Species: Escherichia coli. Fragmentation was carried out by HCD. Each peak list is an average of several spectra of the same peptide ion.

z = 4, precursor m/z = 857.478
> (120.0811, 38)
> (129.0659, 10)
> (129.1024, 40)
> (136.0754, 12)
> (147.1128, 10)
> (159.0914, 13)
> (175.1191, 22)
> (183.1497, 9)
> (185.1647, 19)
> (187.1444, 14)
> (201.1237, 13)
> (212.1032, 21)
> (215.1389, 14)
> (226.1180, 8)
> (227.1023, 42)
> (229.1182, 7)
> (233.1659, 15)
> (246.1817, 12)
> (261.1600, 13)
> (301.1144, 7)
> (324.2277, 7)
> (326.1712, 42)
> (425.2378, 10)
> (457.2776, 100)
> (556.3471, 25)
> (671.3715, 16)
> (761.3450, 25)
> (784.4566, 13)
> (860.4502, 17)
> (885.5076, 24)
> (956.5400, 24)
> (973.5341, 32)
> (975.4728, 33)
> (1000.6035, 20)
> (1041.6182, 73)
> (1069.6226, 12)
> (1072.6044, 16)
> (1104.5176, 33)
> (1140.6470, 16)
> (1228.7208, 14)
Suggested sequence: GVSYN[+0.9840]KPIIVSC[+57.0215]GSGVTAAVVLLALATLDVPNVK
Chance of being right: 0.90
Other contenders: none
Modified residues: deamidation on N5 and carbamidomethylation on C12 | Theoretical neutral mass: 3425.8844 Da | Matched intensity: 50% | Order not shown by the fragments: G1-I8, S11-A24, P31-N32
Annotated peaks: y1+ +K 147.11; y2+ +V 246.18; y4+ +PN 457.28; y5+ +V 556.35; y6+ +D 671.37; y7+ +L 784.46; y8+ +T 885.51; y9+ +A 956.54; y10+ +L 1069.62; b8+ 860.45; b9+ +I 973.53; b10+ +V 1072.60; b3-H2O+ 226.12; a2+ 129.10; int. TL-CO 187.14; int. VT 201.12; int. PN 212.10; int. TL 215.14; int. LD 229.12; int. PII 324.23; int. LDVP 425.24; Imm-Y 136.08